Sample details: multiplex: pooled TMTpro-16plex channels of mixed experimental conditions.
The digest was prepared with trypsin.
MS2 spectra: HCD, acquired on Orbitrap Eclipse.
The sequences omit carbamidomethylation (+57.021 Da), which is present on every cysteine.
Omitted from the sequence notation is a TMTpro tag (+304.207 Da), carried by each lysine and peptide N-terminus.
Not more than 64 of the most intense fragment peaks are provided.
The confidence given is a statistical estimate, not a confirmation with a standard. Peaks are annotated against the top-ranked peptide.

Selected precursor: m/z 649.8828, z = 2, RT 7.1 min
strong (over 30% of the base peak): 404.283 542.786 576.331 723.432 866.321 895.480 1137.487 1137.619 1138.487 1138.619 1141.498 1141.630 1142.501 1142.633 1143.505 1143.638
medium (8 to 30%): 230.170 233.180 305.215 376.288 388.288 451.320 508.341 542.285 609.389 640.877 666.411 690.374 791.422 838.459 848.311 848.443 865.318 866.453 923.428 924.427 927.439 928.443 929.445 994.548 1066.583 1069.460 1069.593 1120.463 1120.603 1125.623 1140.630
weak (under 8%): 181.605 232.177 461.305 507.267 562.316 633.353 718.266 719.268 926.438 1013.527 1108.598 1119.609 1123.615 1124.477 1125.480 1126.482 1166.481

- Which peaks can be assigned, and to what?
    451.320 y1
  508.341 y2
  609.389 y3
  666.411 y4
  723.432 y5
  838.459 y6
  895.480 y7
  404.283 b1
  461.305 b2
  576.331 b3
  633.353 b4
  690.374 b5
  791.422 b6
  848.443 b7
  376.288 a1
  640.877 parent-H2O^2
  305.215 cleaved tag

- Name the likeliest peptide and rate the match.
  VGDGGTGK 0.99

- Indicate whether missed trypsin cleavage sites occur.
  The peptide contains none.

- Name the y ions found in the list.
  y1, y2, y3, y4, y5, y6 and y7.

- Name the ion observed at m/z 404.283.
  It is b1 at m/z 404.283: the first residue (V), charge 1+.